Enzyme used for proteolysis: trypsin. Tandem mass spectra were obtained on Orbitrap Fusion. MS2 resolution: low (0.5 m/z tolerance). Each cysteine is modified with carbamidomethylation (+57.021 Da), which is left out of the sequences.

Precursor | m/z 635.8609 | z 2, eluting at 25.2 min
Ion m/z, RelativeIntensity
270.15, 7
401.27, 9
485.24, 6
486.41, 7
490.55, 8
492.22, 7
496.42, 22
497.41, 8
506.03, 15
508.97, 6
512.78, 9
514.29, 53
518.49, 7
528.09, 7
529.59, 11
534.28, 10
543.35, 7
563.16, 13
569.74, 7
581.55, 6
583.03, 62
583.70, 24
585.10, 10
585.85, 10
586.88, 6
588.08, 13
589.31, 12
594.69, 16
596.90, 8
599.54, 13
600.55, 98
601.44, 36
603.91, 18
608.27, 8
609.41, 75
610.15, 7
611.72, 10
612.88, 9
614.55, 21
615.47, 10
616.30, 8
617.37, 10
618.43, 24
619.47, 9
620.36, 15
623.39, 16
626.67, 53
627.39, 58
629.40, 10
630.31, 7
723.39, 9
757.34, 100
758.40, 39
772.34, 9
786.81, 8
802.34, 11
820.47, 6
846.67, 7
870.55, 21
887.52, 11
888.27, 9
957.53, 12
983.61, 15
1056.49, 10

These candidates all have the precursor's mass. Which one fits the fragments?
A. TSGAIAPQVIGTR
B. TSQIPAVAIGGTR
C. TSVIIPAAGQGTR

Which one? C, TSVIIPAAGQGTR. How many b and y ions does each candidate match? 1 for A, 1 for B and 10 for C.

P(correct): 0.99
Ion assignments: 757.34 y8, 514.29 b5, 626.67 parent-H2O^2+, 758.40 y8 isotope, 496.42 b5-H2O, 870.55 y9, 983.61 y10, 401.27 b4, 497.41 b5-H2O isotope, 486.41 a5, 518.49 y5, 270.15 b3-H2O, 492.22 y10^2+